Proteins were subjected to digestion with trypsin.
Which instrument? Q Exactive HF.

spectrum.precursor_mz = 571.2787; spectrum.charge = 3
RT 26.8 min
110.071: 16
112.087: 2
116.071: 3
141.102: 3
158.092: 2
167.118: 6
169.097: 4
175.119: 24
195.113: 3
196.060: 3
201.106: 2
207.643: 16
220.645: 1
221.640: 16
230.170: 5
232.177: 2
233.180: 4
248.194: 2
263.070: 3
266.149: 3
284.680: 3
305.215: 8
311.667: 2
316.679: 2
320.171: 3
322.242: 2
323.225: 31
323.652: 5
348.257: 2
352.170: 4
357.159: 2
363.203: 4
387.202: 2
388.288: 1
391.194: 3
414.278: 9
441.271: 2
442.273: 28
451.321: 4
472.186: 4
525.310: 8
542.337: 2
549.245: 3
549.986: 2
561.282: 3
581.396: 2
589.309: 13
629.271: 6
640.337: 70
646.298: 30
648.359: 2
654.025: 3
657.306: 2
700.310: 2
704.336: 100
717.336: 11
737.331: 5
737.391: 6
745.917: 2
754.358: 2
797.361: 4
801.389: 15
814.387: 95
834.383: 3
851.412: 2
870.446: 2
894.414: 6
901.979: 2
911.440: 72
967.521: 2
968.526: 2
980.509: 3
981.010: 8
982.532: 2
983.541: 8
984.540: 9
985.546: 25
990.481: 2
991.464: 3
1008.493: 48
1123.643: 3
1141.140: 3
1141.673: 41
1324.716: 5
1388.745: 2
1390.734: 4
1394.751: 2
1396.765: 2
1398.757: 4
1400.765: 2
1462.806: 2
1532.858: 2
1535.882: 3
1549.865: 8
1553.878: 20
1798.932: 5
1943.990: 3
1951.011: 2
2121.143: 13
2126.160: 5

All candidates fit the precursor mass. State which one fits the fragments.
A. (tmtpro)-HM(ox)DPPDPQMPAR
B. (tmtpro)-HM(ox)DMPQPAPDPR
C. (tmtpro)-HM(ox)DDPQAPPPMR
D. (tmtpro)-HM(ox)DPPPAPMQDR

Option D. b and y ion matches: 9 for A, 7 for B, 6 for C and 13 for D.

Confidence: confident
Marked peaks:
110.071,immonium H
112.087,immonium R-NH3
141.102,internal PA-CO
158.092,y_1-NH3+
167.118,internal PP-CO
169.097,internal PA
175.119,y_1+
195.113,internal PP
221.640,b_1++
263.070,internal M(ox)D
266.149,internal PPA
305.215,tag ion
323.652,y_5++
357.159,internal PMQ
363.203,internal PPPA
414.278,a_1+
442.273,b_1+
472.186,internal PMQD
525.310,b_2-CH4SO+
549.245,y_4+
589.309,b_2+
629.271,y_5-NH3+
640.337,b_3-CH4SO+
646.298,y_5+
700.310,y_6-NH3+
704.336,b_3+
717.336,y_6+
737.391,b_4-CH4SO+
797.361,y_7-NH3+
801.389,b_4+
814.387,y_7+
894.414,y_8-NH3+
911.440,y_8+
990.481,y_9-H2O+
991.464,y_9-NH3+
1008.493,y_9+